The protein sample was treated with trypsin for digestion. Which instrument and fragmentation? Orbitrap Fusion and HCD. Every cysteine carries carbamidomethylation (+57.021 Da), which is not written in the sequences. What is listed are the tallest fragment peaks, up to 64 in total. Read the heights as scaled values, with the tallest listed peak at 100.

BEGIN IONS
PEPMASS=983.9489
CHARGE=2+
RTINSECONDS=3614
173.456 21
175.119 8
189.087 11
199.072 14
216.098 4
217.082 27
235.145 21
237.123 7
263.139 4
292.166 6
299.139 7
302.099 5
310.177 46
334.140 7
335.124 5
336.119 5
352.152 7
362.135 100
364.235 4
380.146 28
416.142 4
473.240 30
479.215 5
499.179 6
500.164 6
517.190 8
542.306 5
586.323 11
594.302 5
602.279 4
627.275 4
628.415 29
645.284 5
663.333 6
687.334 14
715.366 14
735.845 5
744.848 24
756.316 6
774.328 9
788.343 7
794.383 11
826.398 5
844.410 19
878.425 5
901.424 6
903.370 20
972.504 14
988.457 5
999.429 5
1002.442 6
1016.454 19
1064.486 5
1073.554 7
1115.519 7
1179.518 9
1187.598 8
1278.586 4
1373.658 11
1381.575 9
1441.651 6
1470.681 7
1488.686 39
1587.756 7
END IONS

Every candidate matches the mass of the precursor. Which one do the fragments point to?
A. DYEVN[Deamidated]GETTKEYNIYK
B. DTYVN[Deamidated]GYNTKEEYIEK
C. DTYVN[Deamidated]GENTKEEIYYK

(C)
Series b and y, matched ions: 1 for A, 9 for B and 19 for C.

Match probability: 99%
Labelled peaks: {"y2": 310.18, "y3": 473.24, "y4": 586.32, "y5": 715.37, "y6": 844.41, "y7": 972.50, "y8": 1073.55, "y9": 1187.60, "y9²⁺": 594.30, "y11": 1373.66, "y11²⁺": 687.33, "y12": 1488.69, "y12²⁺": 744.85, "y13": 1587.76, "y13²⁺": 794.38, "b2": 217.08, "b3": 380.15, "b4": 479.22, "b12": 1381.58, "y2-H2O": 292.17, "y6-H2O": 826.40, "y12-H2O": 1470.68, "y12-H2O²⁺": 735.85, "b2-H2O": 199.07, "b3-H2O": 362.14, "a2": 189.09, "a3": 352.15, "int(NT)": 216.10, "int(YV-CO)": 235.15, "int(YV)": 263.14, "int(N[Deamidated]GE)": 302.10, "int(N[Deamidated]GEN)": 416.14}